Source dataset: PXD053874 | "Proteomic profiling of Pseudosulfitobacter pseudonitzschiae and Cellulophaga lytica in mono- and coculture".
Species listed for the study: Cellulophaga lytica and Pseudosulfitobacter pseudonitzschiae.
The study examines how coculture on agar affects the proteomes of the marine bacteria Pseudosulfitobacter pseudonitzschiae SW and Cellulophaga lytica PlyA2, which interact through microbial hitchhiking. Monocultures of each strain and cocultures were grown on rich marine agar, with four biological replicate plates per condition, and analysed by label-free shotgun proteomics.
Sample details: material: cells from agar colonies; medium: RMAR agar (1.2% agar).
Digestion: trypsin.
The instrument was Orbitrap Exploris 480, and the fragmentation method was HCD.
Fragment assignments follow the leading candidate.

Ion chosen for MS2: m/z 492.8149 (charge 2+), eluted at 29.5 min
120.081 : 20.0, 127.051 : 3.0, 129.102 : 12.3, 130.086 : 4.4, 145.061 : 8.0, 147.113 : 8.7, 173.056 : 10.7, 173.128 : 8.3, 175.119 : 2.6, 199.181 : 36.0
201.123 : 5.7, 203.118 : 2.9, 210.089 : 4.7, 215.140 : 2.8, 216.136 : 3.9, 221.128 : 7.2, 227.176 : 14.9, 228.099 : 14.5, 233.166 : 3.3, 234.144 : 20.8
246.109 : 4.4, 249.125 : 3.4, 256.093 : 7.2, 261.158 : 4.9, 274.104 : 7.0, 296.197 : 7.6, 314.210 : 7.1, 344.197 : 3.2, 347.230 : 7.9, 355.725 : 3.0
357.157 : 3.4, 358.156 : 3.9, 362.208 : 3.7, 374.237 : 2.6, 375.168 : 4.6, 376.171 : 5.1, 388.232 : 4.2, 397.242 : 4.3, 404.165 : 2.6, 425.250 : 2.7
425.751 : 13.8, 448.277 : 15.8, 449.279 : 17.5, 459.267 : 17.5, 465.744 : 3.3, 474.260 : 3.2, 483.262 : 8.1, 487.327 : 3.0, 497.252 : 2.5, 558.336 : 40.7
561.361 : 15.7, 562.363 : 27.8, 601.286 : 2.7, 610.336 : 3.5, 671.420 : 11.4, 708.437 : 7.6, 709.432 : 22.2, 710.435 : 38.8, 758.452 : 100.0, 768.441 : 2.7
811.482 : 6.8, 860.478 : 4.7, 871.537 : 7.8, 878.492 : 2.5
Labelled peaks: 175.119 is y1; 388.232 is y3; 459.267 is y4; 558.336 is y5; 671.420 is y6; 758.452 is y7; 871.537 is y8; 227.176 is b2; 314.210 is b3; 296.197 is b3-H2O; 199.181 is a2
Candidates: {"LLSIVANVR": 0.99}
Theoretical neutral mass: 983.6128 Da
Precursor error: +2.5 ppm
Matched intensity: 37%
Taxon: Cellulophaga lytica
Likely co-fragmented peptide: DGTFLTLSK [z=2] - 147.113 is y1; 173.056 is b2; 234.144 is y2; 274.104 is b3; 347.230 is y3; 448.277 is y4; 561.361 is y5